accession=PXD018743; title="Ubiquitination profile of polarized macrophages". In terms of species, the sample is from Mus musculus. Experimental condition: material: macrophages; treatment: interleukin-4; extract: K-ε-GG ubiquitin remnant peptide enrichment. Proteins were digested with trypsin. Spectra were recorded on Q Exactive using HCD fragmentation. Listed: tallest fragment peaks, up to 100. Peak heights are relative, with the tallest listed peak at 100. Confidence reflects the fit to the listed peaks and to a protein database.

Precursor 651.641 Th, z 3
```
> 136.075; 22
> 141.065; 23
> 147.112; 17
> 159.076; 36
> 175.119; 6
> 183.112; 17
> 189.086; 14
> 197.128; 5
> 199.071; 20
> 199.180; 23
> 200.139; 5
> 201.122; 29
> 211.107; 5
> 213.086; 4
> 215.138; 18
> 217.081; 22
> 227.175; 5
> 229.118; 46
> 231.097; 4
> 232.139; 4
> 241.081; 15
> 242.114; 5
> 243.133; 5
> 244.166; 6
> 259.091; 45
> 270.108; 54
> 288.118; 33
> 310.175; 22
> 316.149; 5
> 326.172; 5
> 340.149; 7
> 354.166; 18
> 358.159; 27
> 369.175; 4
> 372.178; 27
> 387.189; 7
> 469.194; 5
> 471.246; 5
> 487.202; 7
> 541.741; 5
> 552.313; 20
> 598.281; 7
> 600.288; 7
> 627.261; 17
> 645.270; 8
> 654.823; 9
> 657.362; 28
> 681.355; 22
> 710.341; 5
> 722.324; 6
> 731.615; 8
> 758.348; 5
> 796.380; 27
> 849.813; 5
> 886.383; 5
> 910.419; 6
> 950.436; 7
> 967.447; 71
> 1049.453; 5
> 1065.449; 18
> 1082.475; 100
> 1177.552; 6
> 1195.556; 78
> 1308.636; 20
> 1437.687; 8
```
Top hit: ASEVEEILDGNDEK(gg)YK - 0.99
Molecular formula: C82H129N21O34
Monoisotopic mass: 1951.9011 Da
Protein: SWI/SNF-related matrix-associated actin-dependent regulator of chromatin subfamily B member 1 (Smarcb1, Q9Z0H3)
Protein positions: 93-108
Order not shown by the fragments: A1-S2
Fragment ions: 1082.475 y8 | 1195.556 y9 | 967.447 y7 | 270.108 b3-H2O | 229.118 int EV | 259.091 int EE | 159.076 b2 | 288.118 b3 | 201.122 int EV-CO | 796.380 y5 | 372.178 int EEI | 358.159 int EVE | 199.180 int IL-CO | 141.065 b2-H2O | 310.175 y2 | 136.075 Y immonium | 217.081 int SE | 681.355 y4 | 1308.636 y10 | 552.313 y3 | 199.071 int SE-H2O | 1065.449 y8-NH3 | 354.166 int EEI-H2O | 215.138 int EI-CO | 147.112 y1 | 627.261 b6-H2O | 241.081 int EE-H2O | 189.086 int SE-CO | 654.823 y10++ | 1437.687 y11 | 645.270 b6 | 487.202 int EVEE | 340.149 int EVE-H2O | 598.281 y9++ | 387.189 b4 | 1177.552 y9-H2O | 910.419 y6 | 710.341 y11-H2O++ | 541.741 y8++ | 471.246 int VEEI | 243.133 int EI | 758.348 b7 | 316.149 int SEV | 227.175 int IL | 211.107 int EV-H2O | 231.097 int EE-CO | 369.175 b4-H2O